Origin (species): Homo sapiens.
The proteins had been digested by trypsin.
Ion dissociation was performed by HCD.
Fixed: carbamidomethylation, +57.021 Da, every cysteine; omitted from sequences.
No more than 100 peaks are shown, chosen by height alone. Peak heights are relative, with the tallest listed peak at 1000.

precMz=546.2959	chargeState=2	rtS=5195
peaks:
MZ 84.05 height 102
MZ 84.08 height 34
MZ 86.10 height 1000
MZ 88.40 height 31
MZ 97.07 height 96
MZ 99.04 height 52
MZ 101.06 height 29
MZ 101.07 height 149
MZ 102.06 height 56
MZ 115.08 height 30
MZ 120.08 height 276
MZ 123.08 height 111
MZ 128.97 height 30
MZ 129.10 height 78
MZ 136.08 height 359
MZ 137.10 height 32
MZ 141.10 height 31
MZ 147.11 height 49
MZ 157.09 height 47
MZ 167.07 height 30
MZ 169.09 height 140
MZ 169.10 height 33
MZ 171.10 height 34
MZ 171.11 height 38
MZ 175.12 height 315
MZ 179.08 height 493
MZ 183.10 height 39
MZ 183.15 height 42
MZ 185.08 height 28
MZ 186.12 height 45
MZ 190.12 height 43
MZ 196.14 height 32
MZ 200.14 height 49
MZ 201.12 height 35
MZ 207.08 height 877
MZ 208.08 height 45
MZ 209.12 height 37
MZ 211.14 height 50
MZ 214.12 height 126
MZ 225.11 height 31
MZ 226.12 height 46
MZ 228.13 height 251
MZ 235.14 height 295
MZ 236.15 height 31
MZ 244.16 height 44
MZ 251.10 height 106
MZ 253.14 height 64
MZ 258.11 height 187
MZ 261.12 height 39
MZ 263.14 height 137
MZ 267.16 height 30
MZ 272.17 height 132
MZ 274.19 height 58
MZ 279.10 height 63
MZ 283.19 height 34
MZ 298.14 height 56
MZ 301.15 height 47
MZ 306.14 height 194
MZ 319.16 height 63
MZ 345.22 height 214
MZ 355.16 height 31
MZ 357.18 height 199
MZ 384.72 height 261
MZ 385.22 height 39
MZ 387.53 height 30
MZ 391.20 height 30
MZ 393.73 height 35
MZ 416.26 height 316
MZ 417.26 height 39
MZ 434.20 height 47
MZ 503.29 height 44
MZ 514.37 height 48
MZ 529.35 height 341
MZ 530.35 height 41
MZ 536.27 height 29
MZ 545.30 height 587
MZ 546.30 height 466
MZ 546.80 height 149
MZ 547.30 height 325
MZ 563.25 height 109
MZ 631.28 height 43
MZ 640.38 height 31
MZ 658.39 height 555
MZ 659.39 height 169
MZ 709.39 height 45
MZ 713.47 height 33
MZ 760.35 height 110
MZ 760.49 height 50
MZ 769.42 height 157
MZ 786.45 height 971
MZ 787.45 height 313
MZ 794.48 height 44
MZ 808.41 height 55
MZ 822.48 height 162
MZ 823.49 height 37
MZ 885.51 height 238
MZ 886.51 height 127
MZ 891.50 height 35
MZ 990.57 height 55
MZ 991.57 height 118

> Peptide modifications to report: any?
Yep: carbamylation on the N-terminus.

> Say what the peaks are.
y1+ +R at 175.12, y2+ +V at 274.19, y3+ +A at 345.22, y4+ +A at 416.26, y5+ +L at 529.35, y6+ +E at 658.39, y7+ +Q at 786.45, y7++ at 393.73, y8+ +V at 885.51, b1+ +(+43.01)-Y at 207.08, b2+ +V at 306.14, b3+ +Q at 434.20, b4+ +E at 563.25, y6-H2O+ at 640.38, y7-NH3+ at 769.42, y7-H2O++ at 384.72, a1+ at 179.08, precursor++ at 546.30, int(AV) at 171.11, int(VQ-CO) at 200.14, int(VQ) at 228.13, int(QE) at 258.11, int(VQE) at 357.18, imm E-H2O at 84.05, imm L/I at 86.10, imm Q at 101.07, imm E at 102.06, imm Y at 136.08, b1+ 13C at 208.08, y7-H2O++ 13C at 385.22, y4+ 13C at 417.26, y5+ 13C at 530.35, precursor++ 13C at 546.80, y6+ 13C at 659.39, y7+ 13C at 787.45, y8+ 13C at 886.51

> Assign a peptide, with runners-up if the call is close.
(+43.01)-YVQELAAVR
Conf.: very strong, 99%

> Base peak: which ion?
The m/z 86.10 peak is imm L/I, meaning the immonium ion of leucine or isoleucine.

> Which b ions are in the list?
b1, b2, b3 and b4.